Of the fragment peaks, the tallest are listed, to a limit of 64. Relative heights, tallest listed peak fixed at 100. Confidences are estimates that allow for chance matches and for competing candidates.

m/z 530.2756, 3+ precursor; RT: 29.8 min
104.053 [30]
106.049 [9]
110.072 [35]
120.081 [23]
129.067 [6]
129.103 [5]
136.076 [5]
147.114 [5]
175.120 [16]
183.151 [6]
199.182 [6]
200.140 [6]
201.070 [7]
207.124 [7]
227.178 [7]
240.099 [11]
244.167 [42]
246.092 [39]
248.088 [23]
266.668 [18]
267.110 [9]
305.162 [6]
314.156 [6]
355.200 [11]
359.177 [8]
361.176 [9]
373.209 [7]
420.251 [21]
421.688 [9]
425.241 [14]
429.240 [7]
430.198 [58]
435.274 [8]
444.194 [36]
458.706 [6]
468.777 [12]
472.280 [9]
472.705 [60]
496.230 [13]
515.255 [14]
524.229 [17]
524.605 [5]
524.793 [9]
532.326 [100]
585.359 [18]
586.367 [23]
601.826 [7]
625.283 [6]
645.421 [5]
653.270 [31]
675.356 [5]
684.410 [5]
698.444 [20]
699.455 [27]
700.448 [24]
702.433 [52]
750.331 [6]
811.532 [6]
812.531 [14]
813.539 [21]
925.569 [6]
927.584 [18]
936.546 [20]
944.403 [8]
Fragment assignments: {"y4": 532.326, "b8++": 472.705, "y6": 702.433, "b7++": 444.194, "H immonium": 110.072, "b5": 653.270, "F immonium": 120.081, "y7++": 420.251, "y8": 936.546, "y4++": 266.668, "b4": 524.229, "y1": 175.120, "a4": 496.230, "y8++": 468.777, "b2": 240.099, "internal HE": 267.110, "y9-NH3++": 524.793, "b8": 944.403, "a3": 359.177, "y3": 435.274, "y10++": 601.826, "b6": 750.331, "y2-NH3": 305.162, "y5": 645.421, "prec-NH3+++": 524.605, "y11++": 675.356}
Ranking: {"[-17.0265]-QQFHEPHGLPIFR": 0.99}
Precursor mass error: +6.5 ppm
Cleavages seen: 10 of 12
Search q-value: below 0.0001

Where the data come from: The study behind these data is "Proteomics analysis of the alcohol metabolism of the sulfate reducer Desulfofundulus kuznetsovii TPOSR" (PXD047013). The material is from Desulfofundulus sp. TPOSR. Sample conditions: strain: TPOSR (DSM 110707); genome: GCF_011393055.1; material: cells; treatment: lactate (20 mM) as electron donor; time: mid-exponential phase. enzyme=trypsin. The mass spectrometer used was Orbitrap Exploris 480, with HCD as the fragmentation method.